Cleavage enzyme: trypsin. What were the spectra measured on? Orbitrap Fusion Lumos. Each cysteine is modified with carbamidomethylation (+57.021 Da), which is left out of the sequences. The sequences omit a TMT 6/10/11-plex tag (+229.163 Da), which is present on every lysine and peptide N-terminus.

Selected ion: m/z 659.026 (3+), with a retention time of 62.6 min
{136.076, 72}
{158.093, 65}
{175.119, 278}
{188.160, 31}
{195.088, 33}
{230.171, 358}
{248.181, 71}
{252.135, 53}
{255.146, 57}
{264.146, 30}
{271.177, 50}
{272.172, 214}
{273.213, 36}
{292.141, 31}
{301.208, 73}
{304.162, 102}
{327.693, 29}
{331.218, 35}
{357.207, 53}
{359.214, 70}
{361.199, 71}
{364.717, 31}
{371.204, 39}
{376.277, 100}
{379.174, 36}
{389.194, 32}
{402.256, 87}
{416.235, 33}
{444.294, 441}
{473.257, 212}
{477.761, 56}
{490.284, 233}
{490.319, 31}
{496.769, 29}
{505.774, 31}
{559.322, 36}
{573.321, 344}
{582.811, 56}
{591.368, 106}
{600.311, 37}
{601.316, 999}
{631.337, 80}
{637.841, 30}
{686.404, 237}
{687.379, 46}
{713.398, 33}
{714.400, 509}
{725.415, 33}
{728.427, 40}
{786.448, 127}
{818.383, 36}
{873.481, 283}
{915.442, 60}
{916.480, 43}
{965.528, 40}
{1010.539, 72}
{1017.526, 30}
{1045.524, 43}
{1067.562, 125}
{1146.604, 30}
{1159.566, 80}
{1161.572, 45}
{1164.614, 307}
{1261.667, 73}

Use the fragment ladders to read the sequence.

The precursor ion at m/z 659.026 carries charge 3+, so its neutral mass is 1974.056 Da.

y series (read from the C-terminus; start 19.018, water plus a proton):
y1 175.119: +156.101 = R
y 444.294: +269.175 = a gap that could be L/I + R
y 559.322: +115.028 = D
y 687.379: +128.057 = Q
y 786.448: +99.069 = V
y 873.481: +87.033 = S
y 1010.539: +137.058 = H
y 1067.562: +57.023 = G
y 1164.614: +97.052 = P
y 1261.667: +97.053 = P
Gap from the last y ion to MH+: 713.40 = a gap, not read here

b series, N-terminal residue first, counted from a proton (1.007):
b1 359.214: +358.207 = E with the terminal +229.16
b2 416.235: +57.021 = G
b3 473.257: +57.022 = G
b4 601.316: +128.059 = Q
b5 714.400: +113.084 = L/I
b 965.528: +251.128 = a gap, not read here

Combined: EGGQLPPGHSVQD<269.175>R. These steps give only the mass of each gap. Any L could be I.

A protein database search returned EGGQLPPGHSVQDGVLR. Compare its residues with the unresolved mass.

269.175 Da is GVL, whose residues add up to 269.174.
Calculated mass 1974.049 Da; observed 1974.056 Da.

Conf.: 99%
Fragment ions:
y1 175.119
y4 444.294
y5 559.322
y6 687.379
y7 786.448
y8 873.481
y9 1010.539
y9++ 505.774
y10 1067.562
y11 1164.614
y11++ 582.811
y12 1261.667
y12++ 631.337
b1 359.214
b2 416.235
b3 473.257
b4 601.316
b5 714.400
b8 965.528
y1-NH3 158.093
y2-NH3 271.177
y9-H2O++ 496.769
y11-H2O 1146.604
a1 331.218
a4 573.321
a5 686.404
internal GH 195.088
internal PPG 252.135
internal PGH 292.141
internal PGHS 379.174
internal PPGH 389.194
intact tag 230.171